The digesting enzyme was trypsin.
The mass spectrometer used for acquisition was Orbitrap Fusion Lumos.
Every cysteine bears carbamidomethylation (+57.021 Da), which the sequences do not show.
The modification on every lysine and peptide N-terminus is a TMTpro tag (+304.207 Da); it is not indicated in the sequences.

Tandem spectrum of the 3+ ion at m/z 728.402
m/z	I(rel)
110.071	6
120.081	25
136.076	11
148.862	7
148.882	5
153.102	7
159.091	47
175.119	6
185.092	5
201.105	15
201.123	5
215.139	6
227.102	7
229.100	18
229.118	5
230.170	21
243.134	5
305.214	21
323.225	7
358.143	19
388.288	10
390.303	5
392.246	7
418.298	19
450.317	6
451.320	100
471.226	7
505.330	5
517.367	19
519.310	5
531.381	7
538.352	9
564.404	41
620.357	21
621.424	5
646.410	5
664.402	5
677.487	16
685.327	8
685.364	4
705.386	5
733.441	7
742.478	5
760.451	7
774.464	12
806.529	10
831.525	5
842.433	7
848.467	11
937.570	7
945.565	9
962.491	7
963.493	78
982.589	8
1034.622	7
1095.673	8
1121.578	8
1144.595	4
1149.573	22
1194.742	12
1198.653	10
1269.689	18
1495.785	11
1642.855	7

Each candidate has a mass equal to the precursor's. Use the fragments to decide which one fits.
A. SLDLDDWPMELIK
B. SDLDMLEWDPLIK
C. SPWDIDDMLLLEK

Choice A (SLDLDDWPMELIK).

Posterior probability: 99%
Assigned peaks:
159.091  immonium W
201.105  int(PM-CO)
201.123  int(LD-CO)
215.139  int(EL-CO)
229.100  int(PM)
229.118  int(LD)
243.134  int(EL)
305.214  tag ion
358.143  int(PME)
392.246  b1
451.320  y1
471.226  int(PMEL)
505.330  b2
564.404  y2
620.357  b3
677.487  y3
733.441  b4
806.529  y4
848.467  b5
937.570  y5
963.493  b6
1034.622  y6
1121.578  a7
1149.573  b7